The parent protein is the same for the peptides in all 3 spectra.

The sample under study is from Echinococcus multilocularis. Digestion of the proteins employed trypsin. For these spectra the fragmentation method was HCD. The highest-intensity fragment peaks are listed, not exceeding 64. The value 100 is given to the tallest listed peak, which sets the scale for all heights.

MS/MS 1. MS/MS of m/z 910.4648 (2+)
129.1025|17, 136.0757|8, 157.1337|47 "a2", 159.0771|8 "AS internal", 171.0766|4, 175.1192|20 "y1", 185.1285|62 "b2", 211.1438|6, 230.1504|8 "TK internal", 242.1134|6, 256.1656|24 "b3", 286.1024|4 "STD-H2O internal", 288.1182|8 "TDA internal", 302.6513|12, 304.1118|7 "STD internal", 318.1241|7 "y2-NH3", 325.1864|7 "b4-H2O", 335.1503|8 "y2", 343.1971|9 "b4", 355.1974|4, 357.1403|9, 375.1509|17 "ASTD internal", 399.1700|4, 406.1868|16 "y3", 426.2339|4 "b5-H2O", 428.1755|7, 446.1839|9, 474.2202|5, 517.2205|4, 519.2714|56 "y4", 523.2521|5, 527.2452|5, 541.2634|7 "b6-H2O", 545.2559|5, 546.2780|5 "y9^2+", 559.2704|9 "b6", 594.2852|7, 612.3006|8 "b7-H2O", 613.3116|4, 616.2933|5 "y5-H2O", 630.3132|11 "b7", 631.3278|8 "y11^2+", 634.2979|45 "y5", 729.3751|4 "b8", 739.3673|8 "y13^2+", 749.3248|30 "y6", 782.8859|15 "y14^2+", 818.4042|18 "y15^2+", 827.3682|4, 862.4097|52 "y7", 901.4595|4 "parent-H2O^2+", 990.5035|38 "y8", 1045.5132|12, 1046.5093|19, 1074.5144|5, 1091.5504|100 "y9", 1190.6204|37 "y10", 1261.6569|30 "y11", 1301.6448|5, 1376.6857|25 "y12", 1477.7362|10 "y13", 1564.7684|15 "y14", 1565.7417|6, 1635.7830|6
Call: ALASTDAVTKLDDIAC[+57.0215]R 99%

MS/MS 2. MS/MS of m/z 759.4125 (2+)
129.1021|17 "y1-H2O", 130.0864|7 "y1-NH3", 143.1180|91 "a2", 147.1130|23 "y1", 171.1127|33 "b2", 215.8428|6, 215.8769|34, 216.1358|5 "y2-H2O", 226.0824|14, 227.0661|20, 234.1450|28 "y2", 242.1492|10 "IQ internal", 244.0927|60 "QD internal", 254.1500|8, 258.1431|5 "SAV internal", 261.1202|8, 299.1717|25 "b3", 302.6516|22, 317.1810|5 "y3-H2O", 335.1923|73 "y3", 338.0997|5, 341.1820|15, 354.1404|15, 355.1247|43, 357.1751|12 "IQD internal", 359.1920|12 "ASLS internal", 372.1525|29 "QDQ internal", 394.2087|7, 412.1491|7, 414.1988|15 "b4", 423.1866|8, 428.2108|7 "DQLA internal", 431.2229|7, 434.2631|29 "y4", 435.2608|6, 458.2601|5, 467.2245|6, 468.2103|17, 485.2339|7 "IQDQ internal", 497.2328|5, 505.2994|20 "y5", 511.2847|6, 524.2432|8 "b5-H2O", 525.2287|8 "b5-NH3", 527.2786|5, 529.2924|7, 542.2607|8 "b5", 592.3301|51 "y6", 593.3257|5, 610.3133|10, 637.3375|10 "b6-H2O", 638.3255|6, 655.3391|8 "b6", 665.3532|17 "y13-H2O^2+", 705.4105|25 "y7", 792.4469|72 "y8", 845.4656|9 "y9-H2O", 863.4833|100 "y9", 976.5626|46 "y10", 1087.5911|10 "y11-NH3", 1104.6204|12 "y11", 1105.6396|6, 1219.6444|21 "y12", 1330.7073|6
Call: GIQDQLASLSAVTSK 99%

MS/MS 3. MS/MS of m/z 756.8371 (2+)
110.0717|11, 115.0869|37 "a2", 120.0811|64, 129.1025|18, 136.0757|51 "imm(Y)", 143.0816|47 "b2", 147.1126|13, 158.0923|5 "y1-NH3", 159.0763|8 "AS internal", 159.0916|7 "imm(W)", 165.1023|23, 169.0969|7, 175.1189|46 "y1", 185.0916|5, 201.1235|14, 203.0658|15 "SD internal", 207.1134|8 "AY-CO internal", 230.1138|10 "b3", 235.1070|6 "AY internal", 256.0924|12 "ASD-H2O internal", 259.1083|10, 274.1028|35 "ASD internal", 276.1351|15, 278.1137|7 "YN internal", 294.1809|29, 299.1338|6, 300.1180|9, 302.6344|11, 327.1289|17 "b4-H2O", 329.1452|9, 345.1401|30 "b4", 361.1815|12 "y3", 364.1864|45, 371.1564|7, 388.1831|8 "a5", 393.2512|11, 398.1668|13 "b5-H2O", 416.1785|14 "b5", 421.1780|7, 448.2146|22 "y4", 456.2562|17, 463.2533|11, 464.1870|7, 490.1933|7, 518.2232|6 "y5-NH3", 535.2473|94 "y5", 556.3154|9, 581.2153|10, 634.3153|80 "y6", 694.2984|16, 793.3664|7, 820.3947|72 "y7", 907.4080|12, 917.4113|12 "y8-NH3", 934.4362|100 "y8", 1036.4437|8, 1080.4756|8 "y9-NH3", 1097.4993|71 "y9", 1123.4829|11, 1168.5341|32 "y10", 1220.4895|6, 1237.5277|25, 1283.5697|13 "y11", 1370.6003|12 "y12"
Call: AASDAYNWVSSGER 99%

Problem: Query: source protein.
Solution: Sj ts4 protein (EmuJ_000393000, A0A068XWY5).

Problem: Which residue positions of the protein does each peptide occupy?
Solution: AASDAYNWVSSGER (40-53), ALASTDAVTKLDDIACR (74-90), GIQDQLASLSAVTSK (175-189).

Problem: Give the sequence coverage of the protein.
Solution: 46 out of 316 residues (15%).